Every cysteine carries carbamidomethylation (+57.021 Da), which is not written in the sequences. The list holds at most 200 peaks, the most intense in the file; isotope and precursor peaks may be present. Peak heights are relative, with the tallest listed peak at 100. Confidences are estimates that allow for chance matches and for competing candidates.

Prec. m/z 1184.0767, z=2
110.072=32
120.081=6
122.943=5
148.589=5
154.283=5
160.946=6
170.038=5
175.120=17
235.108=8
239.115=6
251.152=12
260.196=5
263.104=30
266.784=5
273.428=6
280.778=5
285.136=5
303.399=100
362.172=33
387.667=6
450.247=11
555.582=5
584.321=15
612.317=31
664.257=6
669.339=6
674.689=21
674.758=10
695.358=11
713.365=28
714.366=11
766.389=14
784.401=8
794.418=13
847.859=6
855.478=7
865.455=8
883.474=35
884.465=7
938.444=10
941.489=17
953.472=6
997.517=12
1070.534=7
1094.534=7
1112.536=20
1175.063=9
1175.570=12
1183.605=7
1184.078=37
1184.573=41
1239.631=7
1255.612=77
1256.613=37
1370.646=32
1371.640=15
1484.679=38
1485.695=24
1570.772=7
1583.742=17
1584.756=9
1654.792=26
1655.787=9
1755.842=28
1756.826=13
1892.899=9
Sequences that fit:
1) DFVLHTAVNDGQEFSGSIFQR: confident
Chemical formula: C105H155N29O34; Monoisotopic mass: 2366.1291 Da; Precursor mass error: +4.1 ppm; Explained intensity: 76%; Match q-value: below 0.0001; From protein: Voltage-dependent anion-selective channel (porin, Q94920); Organism: Drosophila melanogaster; Neutral mass: 2366.139 Da
Annotation: 175.120 y1, 450.247 y3, 794.418 y7, 941.489 y8, 1070.534 y9, 1255.612 y11, 1370.646 y12, 1484.679 y13, 1583.742 y14, 1654.792 y15, 1755.842 y16, 1892.899 y17, 263.104 b2, 362.172 b3, 612.317 b5, 713.365 b6, 784.401 b7, 883.474 b8, 997.517 b9, 1112.536 b10, 938.444 y17-NH3 2+, 695.358 b6-H2O, 766.389 b7-H2O, 865.455 b8-H2O, 1094.534 b10-H2O, 235.108 a2, 584.321 a5, 855.478 a8, 1175.063 parent-H2O 2+, 1184.078 parent 2+, 239.115 internal HT, 251.152 internal LH, 110.072 H immonium, 120.081 F immonium, 714.366 b6 M+1, 1175.570 parent-H2O 2+ M+1, 1184.573 parent 2+ M+1, 1256.613 y11 M+1, 1371.640 y12 M+1, 1485.695 y13 M+1, 1584.756 y14 M+1, 1655.787 y15 M+1

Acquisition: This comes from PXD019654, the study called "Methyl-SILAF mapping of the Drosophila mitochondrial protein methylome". The sample was prepared from Drosophila melanogaster. Digested with trypsin. The peptide ions were fragmented by HCD.